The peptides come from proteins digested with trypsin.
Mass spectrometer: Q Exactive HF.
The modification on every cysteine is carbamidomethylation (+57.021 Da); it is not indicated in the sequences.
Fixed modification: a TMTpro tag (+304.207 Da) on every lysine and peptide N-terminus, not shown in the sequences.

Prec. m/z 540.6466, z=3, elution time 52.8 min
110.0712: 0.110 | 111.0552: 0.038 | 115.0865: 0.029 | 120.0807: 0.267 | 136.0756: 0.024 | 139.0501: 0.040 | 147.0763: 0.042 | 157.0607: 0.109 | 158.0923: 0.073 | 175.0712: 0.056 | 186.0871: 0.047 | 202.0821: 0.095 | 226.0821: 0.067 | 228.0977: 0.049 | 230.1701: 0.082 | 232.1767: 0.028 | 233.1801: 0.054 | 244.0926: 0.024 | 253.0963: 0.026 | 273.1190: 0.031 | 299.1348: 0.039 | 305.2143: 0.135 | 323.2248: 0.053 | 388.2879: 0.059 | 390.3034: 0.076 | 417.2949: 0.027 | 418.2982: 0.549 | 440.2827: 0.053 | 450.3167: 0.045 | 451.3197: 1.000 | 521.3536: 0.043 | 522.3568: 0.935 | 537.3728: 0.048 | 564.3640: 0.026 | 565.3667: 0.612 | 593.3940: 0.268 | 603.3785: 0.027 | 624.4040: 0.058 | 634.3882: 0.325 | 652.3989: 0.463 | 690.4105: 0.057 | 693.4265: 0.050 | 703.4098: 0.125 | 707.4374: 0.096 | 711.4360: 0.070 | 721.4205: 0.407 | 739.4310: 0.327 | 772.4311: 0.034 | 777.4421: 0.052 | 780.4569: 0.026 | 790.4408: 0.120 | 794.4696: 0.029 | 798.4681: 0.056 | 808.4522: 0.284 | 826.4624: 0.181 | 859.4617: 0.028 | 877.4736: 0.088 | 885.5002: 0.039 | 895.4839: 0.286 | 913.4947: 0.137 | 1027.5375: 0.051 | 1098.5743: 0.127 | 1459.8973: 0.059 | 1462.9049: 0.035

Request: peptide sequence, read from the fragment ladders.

From precursor m/z 540.6466 and charge 3+, the neutral mass comes to 1618.918 Da.

The y series is read from the C-terminus and starts from water plus a proton (19.018):
y1 451.3197: +432.3019 = K(+304.21)
y2 522.3568: +71.0371 = A
y3 593.3940: +71.0372 = A
y4 707.4374: +114.0434 = N
y5 794.4696: +87.0322 = S
MH+ - last y ion: 825.46 = residues not identified by this step

Series: b; read from: N-terminus; start: a proton (1.007):
b1 418.2982: +417.2909 = L/I with the terminal +304.21
b2 565.3667: +147.0685 = F
b3 652.3989: +87.0322 = S
b4 739.4310: +87.0321 = S
b5 826.4624: +87.0314 = S
b6 913.4947: +87.0323 = S
b7 1027.5375: +114.0428 = N
b8 1098.5743: +71.0368 = A
Beyond the last b ion, up to the whole peptide (MH+, less water): 503.34 = a mass that would fit A + K(+304.21)

Matched to LFSSSSNAAK, 1618.918 Da calc. The steps do not tell L from I, so the letters chosen there are not shown by the ladders.

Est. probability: 99%
Fragment assignments: 451.32 is y1 | 522.36 is y2 | 593.39 is y3 | 707.44 is y4 | 794.47 is y5 | 418.30 is b1 | 565.37 is b2 | 652.40 is b3 | 739.43 is b4 | 826.46 is b5 | 913.49 is b6 | 1027.54 is b7 | 1098.57 is b8 | 690.41 is y4-NH3 | 777.44 is y5-NH3 | 634.39 is b3-H2O | 721.42 is b4-H2O | 808.45 is b5-H2O | 895.48 is b6-H2O | 390.30 is a1 | 537.37 is a2 | 624.40 is a3 | 711.44 is a4 | 798.47 is a5 | 885.50 is a6 | 147.08 is int SS-CO | 157.06 is int SS-H2O | 158.09 is int NA-CO | 175.07 is int SS | 186.09 is int NA | 202.08 is int SN | 273.12 is int SNA | 120.08 is imm. F | 305.21 is tag ion